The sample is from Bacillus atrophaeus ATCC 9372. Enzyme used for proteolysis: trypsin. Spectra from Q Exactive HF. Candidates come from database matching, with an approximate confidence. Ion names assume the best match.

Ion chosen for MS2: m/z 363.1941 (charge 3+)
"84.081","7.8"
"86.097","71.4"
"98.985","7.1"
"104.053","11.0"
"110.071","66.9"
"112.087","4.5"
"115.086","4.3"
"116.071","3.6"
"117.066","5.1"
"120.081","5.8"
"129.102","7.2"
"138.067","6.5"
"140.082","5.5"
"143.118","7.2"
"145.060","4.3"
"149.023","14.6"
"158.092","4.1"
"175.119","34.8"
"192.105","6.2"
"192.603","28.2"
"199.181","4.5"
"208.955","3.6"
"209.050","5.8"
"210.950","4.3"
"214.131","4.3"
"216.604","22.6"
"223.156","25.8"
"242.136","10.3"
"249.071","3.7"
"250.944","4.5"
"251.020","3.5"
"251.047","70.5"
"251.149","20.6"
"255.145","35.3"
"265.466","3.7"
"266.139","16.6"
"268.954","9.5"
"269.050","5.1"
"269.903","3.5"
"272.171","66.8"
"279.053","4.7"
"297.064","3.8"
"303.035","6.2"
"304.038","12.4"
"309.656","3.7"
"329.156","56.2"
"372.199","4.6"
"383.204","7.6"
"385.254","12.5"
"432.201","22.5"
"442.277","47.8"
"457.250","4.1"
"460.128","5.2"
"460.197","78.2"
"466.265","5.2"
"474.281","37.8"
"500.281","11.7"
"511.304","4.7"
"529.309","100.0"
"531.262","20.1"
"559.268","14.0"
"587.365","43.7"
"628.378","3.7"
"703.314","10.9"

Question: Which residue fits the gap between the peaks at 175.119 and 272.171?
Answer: The match is proline (P): gap 97.052, residue mass 97.053.

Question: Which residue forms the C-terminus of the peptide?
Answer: Residue: arginine (R).

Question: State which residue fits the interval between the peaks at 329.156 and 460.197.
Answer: The gap is 131.041, which matches methionine (M), residue mass 131.040.

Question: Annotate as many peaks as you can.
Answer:
529.31	y5
460.20	b4
86.10	imm. L/I
272.17	y2
329.16	b3
442.28	y4
255.15	y2-NH3
175.12	y1
432.20	a4
559.27	b5
385.25	y3
104.05	imm. M
703.31	b7
117.07	internal-SG-CO
112.09	imm. R-NH3
145.06	internal-SG
214.13	b2
158.09	y1-NH3
628.38	y6

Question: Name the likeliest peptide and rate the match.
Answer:
- GRDMVSGLPR: very strong

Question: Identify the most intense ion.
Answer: For m/z 529.309, the assignment is y5: the last 5 residues (SGLPR), charge 1+.

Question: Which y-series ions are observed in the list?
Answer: y1, y2, y3, y4, y5 and y6.

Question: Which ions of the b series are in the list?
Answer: b2, b3, b4, b5 and b7.

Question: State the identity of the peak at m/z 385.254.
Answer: The ion at m/z 385.254 is y3, corresponding to the last 3 residues (LPR), charge 1+.